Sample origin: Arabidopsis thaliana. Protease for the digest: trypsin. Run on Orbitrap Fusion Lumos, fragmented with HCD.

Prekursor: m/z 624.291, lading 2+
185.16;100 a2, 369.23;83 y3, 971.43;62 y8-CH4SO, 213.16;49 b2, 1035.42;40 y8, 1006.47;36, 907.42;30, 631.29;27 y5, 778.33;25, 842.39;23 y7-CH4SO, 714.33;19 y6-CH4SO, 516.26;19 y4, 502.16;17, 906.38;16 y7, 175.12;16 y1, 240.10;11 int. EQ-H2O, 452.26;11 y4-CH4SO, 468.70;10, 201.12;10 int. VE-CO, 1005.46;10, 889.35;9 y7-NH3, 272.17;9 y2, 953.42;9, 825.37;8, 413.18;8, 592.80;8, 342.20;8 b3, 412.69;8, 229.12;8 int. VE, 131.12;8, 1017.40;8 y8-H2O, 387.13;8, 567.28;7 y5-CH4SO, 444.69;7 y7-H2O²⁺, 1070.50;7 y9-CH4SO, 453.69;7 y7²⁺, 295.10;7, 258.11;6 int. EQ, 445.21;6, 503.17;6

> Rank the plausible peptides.
1. IVEQM(ox)DM(ox)PPR (0.99)

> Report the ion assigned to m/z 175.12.
The m/z 175.12 peak is y1, meaning the last residue (R), charge 1+.